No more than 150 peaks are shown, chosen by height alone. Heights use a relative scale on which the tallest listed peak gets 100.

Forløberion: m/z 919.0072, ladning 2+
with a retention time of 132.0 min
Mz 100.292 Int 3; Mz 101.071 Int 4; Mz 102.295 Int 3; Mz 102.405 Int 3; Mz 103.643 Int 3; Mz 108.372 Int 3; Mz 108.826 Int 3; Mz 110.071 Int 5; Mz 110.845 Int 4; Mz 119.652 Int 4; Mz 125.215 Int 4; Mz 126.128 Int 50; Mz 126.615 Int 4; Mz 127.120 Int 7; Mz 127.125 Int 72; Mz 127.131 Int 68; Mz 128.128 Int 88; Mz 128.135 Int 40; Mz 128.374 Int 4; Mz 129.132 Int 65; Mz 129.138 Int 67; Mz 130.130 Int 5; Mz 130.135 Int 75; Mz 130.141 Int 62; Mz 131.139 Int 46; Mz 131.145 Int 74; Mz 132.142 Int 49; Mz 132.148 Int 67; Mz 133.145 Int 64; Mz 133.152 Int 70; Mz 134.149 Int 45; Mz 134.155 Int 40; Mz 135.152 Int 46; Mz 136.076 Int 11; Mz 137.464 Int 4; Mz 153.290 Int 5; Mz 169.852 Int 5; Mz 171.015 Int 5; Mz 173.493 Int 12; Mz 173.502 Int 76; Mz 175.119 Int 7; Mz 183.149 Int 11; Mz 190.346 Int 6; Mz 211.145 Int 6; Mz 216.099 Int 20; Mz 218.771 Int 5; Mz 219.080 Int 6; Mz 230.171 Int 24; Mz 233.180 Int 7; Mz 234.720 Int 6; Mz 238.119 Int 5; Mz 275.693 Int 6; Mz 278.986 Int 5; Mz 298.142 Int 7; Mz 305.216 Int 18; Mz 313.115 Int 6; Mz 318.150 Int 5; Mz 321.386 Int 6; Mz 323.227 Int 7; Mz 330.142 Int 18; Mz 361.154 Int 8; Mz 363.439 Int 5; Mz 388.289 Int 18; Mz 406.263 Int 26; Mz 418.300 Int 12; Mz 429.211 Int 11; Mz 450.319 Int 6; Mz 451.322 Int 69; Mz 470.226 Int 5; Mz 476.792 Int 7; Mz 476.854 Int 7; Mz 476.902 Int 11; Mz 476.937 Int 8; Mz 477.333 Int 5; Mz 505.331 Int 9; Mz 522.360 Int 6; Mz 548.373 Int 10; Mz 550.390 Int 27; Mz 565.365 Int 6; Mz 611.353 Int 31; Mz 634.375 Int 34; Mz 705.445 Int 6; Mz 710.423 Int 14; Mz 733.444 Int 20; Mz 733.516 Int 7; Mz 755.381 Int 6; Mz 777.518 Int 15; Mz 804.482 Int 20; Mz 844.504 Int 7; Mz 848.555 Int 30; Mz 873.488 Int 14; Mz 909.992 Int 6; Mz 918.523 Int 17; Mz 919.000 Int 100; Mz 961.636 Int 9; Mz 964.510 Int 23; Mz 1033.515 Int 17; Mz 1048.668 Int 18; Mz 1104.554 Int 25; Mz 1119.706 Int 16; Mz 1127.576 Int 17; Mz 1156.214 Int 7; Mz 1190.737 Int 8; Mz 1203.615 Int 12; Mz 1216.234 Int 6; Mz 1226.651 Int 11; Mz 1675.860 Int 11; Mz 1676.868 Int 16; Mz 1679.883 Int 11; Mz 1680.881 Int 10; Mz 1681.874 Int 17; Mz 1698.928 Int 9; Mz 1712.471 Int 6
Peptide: SQNVM[Oxidation]AAASIANIVK[TMTpro], very strong
PTMs: oxidation on M5 and a TMTpro tag on K15
Monoisotopic mass: 1836.0100 Da
Error: -5.5 ppm
Bond coverage: 11 of 14
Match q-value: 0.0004
Organism: Mus musculus
Precursor neutral mass: 1836.000 Da
Fragment annotation: {"451.322": "y1", "550.390": "y2", "777.518": "y4", "848.555": "y5", "961.636": "y6", "1048.668": "y7", "1119.706": "y8", "1190.737": "y9", "216.099": "b2", "330.142": "b3", "429.211": "b4", "313.115": "b3-NH3", "318.150": "VM[Oxidation]A internal", "361.154": "NVM[Oxidation] internal", "101.071": "Imm-Q", "305.216": "intact tag", "126.128": "reporter", "127.120": "reporter", "127.125": "reporter", "127.131": "reporter", "128.128": "reporter", "128.135": "reporter", "129.132": "reporter", "129.138": "reporter", "130.130": "reporter", "130.135": "reporter", "130.141": "reporter", "131.139": "reporter", "131.145": "reporter", "132.142": "reporter", "132.148": "reporter", "133.145": "reporter", "133.152": "reporter", "134.149": "reporter", "134.155": "reporter", "135.152": "reporter"}

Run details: Origin (species): Mus musculus. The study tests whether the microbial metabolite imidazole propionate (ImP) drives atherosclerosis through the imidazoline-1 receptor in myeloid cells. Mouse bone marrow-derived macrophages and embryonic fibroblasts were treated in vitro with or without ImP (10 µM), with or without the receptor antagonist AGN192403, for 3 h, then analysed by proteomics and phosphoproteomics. The digestion used trypsin. The instrument in this experiment was Orbitrap Fusion; ions were fragmented by HCD.